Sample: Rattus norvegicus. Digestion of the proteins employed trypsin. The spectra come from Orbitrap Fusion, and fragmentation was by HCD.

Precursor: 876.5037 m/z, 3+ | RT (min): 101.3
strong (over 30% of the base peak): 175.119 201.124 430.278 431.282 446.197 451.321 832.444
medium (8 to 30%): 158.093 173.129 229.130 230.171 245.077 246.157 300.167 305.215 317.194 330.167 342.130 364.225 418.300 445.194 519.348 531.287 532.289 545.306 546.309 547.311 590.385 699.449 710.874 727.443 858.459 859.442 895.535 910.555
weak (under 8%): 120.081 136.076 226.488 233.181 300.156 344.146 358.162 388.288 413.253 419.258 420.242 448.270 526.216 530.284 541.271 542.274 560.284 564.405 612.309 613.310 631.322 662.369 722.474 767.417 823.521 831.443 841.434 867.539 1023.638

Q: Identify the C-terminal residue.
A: K = lysine.

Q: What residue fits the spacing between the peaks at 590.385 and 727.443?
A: Difference 137.058, in line with histidine (H) (residue mass 137.059).

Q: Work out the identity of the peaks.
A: 451.321: y1; 564.405: y2; 722.474: y4; 823.521: y5; 910.555: y6; 1023.638: y7; 418.300: b1; 519.348: b2; 590.385: b3; 727.443: b4; 364.225: b4^2+; 895.535: b6; 448.270: b6^2+; 710.874: b11^2+; 767.417: b12^2+; 699.449: a4; 867.539: a6; 305.215: tag ion

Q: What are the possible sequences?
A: [TMTpro]-LTAHPAPSPEDLALSTGTIK[TMTpro]
Est. probability: 0.99